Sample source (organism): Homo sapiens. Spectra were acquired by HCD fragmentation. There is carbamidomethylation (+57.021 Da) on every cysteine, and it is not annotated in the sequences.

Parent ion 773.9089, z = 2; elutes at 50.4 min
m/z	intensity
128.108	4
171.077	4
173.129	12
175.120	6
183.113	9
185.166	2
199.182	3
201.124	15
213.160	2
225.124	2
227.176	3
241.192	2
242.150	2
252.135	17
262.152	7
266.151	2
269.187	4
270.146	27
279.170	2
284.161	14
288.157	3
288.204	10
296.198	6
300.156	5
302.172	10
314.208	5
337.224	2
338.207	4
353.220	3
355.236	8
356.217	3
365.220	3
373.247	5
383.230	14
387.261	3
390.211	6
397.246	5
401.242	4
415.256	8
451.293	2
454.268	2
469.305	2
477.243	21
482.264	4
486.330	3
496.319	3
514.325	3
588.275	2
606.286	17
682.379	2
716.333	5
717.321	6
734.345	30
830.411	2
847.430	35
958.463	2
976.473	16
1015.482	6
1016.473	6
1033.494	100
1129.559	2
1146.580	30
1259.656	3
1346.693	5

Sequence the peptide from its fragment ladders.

A neutral mass of 1545.803 Da follows from the precursor at m/z 773.9089 with charge 2+.

y ladder, starting at 19.018 for water plus a proton, read from the C-terminus:
y1 175.120: +156.102 = R
y2 262.152: +87.032 = S
y3 390.211: +128.059 = Q
y4 477.243: +87.032 = S
y5 606.286: +129.043 = E
y6 734.345: +128.059 = Q
y7 847.430: +113.085 = L/I
y8 976.473: +129.043 = E
y9 1033.494: +57.021 = G
y10 1146.580: +113.086 = L/I
y11 1259.656: +113.076 = L/I
y12 1346.693: +87.037 = S
Gap between the last y ion and the whole peptide (MH+): 200.12 = a mass that would fit L/I + S, or T + V

b series, read from the N-terminus, beginning at a proton (1.007):
b2 201.124: +200.117 = a mass that would fit L/I + S, or T + V
b3 288.157: +87.033 = S
b4 401.242: +113.085 = L/I
b5 514.325: +113.083 = L/I

These singly charged ions give only part of the sequence: [200.117]SLLGELQESQSR. L stands for leucine or isoleucine, which have the same mass.

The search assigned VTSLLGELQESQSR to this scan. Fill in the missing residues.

VT weighs 200.116, for the gap of 200.117.
The peptide's calculated mass is 1545.800 Da.

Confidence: 0.99
Ions assigned: 173.13 (a2+); 175.12 (y1+); 183.11 (b2-H2O+); 199.18 (int. LL-CO); 201.12 (b2+); 227.18 (int. LL); 242.15 (int. LQ); 262.15 (y2+); 270.15 (b3-H2O+); 284.16 (int. TSL-H2O); 288.16 (b3+); 296.20 (int. SLL-H2O); 300.16 (int. LGE); 302.17 (int. TSL); 314.21 (int. SLL); 373.25 (a4+); 383.23 (b4-H2O+); 390.21 (y3+); 401.24 (b4+); 415.26 (int. TSLL); 477.24 (y4+); 486.33 (a5+); 496.32 (b5-H2O+); 514.33 (b5+); 588.28 (y5-H2O+); 606.29 (y5+); 682.38 (b7-H2O+); 716.33 (y6-H2O+); 717.32 (y6-NH3+); 734.35 (y6+); 830.41 (y7-NH3+); 847.43 (y7+); 958.46 (y8-H2O+); 976.47 (y8+); 1015.48 (y9-H2O+); 1016.47 (y9-NH3+); 1033.49 (y9+); 1129.56 (y10-NH3+); 1146.58 (y10+); 1259.66 (y11+); 1346.69 (y12+)